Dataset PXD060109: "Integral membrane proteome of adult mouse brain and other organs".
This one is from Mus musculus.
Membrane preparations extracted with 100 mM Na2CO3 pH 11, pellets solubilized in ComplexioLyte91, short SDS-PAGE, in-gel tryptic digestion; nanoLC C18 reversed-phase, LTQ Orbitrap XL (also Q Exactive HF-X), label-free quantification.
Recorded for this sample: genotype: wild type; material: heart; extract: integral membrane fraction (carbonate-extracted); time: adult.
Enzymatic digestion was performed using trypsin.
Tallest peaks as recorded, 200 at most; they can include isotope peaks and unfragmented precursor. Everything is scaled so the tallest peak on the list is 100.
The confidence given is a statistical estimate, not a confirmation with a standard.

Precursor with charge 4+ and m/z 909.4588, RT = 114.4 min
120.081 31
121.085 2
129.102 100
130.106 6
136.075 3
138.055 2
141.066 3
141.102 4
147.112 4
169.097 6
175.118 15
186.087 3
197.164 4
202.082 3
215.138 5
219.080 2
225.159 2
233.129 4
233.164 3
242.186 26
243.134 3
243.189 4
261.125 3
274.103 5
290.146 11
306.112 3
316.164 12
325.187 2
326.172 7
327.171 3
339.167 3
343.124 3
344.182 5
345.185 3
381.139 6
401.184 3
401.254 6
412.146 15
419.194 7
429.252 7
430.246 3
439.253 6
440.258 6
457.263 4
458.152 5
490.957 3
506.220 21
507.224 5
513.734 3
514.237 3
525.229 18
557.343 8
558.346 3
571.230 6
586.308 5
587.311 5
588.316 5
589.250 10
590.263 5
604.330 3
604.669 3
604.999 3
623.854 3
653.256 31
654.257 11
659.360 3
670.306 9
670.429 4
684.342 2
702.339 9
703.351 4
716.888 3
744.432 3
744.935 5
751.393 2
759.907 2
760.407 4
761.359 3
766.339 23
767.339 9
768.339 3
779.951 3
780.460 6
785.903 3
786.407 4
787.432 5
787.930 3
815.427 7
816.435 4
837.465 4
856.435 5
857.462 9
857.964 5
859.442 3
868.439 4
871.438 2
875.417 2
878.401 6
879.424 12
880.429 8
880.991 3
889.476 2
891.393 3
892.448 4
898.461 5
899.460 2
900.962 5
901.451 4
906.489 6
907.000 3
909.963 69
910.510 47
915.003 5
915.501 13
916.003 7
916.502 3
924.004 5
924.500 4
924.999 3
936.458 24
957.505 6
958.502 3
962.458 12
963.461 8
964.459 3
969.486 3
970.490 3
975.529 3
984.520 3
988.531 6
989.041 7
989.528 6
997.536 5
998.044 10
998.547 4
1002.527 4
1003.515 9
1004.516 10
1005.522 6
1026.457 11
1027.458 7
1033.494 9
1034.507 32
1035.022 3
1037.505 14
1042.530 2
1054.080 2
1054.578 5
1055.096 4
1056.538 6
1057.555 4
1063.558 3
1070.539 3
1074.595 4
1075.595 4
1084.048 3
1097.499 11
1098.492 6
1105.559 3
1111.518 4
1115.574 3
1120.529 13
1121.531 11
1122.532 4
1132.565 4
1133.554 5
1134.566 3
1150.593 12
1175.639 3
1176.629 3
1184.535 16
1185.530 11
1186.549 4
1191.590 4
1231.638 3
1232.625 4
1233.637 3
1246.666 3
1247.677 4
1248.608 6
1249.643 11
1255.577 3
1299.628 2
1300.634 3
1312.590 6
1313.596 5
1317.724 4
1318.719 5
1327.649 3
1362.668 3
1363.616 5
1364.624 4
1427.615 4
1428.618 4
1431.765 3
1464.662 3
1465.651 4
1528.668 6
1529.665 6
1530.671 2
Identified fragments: y1 +R at 175.118; y2 +D at 290.146; y3 +E at 419.194; y4 +S at 506.220; y5 +M[Oxidation] at 653.256; y6 +I at 766.339; y7 +L at 879.424; y8 +M[Oxidation] at 1026.457; y8^2 at 513.734; y9 +A at 1097.499; y10 +S at 1184.535; y11 +A at 1255.577; y12 +G at 1312.590; y13 +D at 1427.615; y14 +T at 1528.668; b2 +LK at 242.186; b5 +PAF at 557.343; b6 +I at 670.429; b14^2 at 744.432; b15^2 +A at 779.951; b18^2 +NSS at 924.004; b19^2 +F at 997.536; b20^2 +L at 1054.080; y3-H2O at 401.184; y6-CH4SO at 702.339; y7-CH4SO at 815.427; y8-CH4SO at 962.458; y9-CH4SO at 1033.494; y10-CH4SO at 1120.529; y13-CH4SO at 1363.616; y14-CH4SO at 1464.662; b2-NH3 at 225.159; b18-H2O^2 at 915.003; b18-NH3^2 at 915.501; b19-H2O^2 at 988.531; int TDG at 274.103; int SAM[Oxidation] at 306.112; int PAF at 316.164; int PAFI at 429.252; imm. F at 120.081; imm. Y at 136.075; imm. F+i at 121.085; b2+i at 243.189; y4+i at 507.224; y8^2+i at 514.237; b5+i at 558.346; y5+i at 654.257; b14^2+i at 744.935; y6+i at 767.339; y6+2i at 768.339; y7-CH4SO+i at 816.435; y7+i at 880.429; b18-NH3^2+i at 916.003; b18-NH3^2+2i at 916.502; b18^2+i at 924.500; b18^2+2i at 924.999; y8-CH4SO+i at 963.461; y8-CH4SO+2i at 964.459; b19-H2O^2+i at 989.041; b19^2+i at 998.044; b19^2+2i at 998.547; y8+i at 1027.458; b20^2+i at 1054.578; y10-CH4SO+i at 1121.531; y10-CH4SO+2i at 1122.532; y10+i at 1185.530; y12+i at 1313.596; y13-CH4SO+i at 1364.624; y13+i at 1428.618; y14+i at 1529.665; y14+2i at 1530.671
Interpretation: LKPAFIKPYGTVTAANSSFLTDGASAM[Oxidation]LIM[Oxidation]SEDR
ID confidence: 0.98
Chemical formula: C160H256N40O52S2
Calculated mass: 3633.8059 Da
Source protein: Trifunctional enzyme subunit beta, mitochondrial (Hadhb, Q99JY0)
Position in protein: 293-326
Species: Mus musculus
Residues whose order the peaks leave open: L1-K2, P3-F5, K7-A14, N16-S18